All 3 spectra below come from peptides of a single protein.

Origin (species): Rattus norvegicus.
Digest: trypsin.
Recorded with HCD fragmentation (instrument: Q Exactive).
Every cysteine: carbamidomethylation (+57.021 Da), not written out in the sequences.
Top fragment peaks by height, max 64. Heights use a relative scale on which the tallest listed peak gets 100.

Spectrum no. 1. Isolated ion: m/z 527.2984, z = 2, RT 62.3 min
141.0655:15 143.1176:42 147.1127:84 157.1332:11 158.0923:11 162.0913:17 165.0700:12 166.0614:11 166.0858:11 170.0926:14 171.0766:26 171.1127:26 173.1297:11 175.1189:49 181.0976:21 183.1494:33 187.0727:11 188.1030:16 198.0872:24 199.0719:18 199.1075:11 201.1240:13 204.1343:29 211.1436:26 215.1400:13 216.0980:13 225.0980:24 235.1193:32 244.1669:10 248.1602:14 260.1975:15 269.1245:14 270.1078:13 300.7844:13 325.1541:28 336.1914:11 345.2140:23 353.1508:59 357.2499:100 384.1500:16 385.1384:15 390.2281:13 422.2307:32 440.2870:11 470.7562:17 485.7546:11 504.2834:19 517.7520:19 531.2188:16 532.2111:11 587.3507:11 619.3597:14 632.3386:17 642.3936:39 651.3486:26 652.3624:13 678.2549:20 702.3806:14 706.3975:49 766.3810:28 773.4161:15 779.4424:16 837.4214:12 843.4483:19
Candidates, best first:
1. LPHSLAM(ox)IR - 99%
Ions assigned: y1 at 175.1189; y6 at 706.3975; y7 at 843.4483; y7 2+ at 422.2307; y8 2+ at 470.7562; b2 at 211.1436; b6 at 619.3597; b7 at 766.3810; y1-NH3 at 158.0923; y6-CH4SO at 642.3936; y7-CH4SO 2+ at 390.2281; a2 at 183.1494

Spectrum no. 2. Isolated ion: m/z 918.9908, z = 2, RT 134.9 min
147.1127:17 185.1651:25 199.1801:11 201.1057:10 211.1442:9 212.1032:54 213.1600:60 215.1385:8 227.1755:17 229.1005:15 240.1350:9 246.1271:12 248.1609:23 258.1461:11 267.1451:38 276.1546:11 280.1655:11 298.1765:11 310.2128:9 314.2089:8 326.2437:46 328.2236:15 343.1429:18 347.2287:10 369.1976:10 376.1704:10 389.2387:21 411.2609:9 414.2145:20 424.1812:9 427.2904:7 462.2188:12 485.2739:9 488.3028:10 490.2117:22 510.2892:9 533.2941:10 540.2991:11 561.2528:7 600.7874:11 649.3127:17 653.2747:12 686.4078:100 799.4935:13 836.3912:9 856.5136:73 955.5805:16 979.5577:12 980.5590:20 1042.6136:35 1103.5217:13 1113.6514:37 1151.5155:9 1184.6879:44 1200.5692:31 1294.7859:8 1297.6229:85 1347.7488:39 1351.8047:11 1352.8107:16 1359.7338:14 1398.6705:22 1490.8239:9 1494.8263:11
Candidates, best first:
1. GGPMFYAASVGLPTVLEK - 90%
Ions assigned: y1 at 147.1127; y2 at 276.1546; y3 at 389.2387; y4 at 488.3028; y6 at 686.4078; y7 at 799.4935; y8 at 856.5136; y9 at 955.5805; y10 at 1042.6136; y11 at 1113.6514; y12 at 1184.6879; y13 at 1347.7488; y14 at 1494.8263; b3 at 212.1032; b4 at 343.1429; b5 at 490.2117; b6 at 653.2747; y2-H2O at 258.1461; a5 at 462.2188; internal VL-CO at 185.1651; internal PM-CO at 201.1057; internal LP at 211.1442; internal VL at 213.1600; internal PM at 229.1005; internal PTV-H2O at 280.1655; internal PTV at 298.1765; internal TVL at 314.2089; internal PMF at 376.1704; internal LPTV at 411.2609; internal PTVLE at 540.2991
Probable second peptide in the scan: KEGGLGPLNIPLLADVTK (2+, m/z 918.04): y2 at 248.1609; y3 at 347.2287; b5 at 485.2739; y5 at 533.2941; b10 at 979.5577

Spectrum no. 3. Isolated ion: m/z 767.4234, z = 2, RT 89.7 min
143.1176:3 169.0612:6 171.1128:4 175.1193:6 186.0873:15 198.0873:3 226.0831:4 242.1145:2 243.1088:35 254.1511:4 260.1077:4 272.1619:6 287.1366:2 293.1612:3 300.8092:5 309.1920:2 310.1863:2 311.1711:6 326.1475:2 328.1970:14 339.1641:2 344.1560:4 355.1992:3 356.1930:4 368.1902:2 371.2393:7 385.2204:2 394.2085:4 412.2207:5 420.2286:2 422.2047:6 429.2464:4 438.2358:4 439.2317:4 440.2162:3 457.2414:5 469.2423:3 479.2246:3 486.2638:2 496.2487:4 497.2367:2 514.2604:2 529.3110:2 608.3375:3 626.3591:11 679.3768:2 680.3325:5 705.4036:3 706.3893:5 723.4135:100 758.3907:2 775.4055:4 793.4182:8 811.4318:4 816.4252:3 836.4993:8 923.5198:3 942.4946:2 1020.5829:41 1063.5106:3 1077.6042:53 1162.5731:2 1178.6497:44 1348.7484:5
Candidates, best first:
1. GQGLTGPSLPPGTPVR - 99%
Ions assigned: y1 at 175.1193; y3 at 371.2393; y5 at 529.3110; y6 at 626.3591; y7 at 723.4135; y8 at 836.4993; y9 at 923.5198; y10 at 1020.5829; y11 at 1077.6042; y12 at 1178.6497; y14 at 1348.7484; b2 at 186.0873; b3 at 243.1088; b4 at 356.1930; b5 at 457.2414; b6 at 514.2604; b9 at 811.4318; y7-H2O at 705.4036; y7-NH3 at 706.3893; b2-NH3 at 169.0612; b3-NH3 at 226.0831; b4-NH3 at 339.1641; b5-H2O at 439.2317; b5-NH3 at 440.2162; b6-H2O at 496.2487; b6-NH3 at 497.2367; b8-H2O at 680.3325; b9-H2O at 793.4182; a4 at 328.1970; a5 at 429.2464; a6 at 486.2638; internal GL-CO at 143.1176; internal GL at 171.1128; internal GPS at 242.1145; internal GLT-H2O at 254.1511; internal GLT at 272.1619; internal GPSL at 355.1992

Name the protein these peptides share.
Peroxisomal bifunctional enzyme (Ehhadh, P07896).

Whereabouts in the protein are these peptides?
LPHSLAMIR (7-15), GQGLTGPSLPPGTPVR (535-550), GGPMFYAASVGLPTVLEK (660-677).

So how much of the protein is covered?
The peptides cover 43 of the 722 residues, i.e. 6%.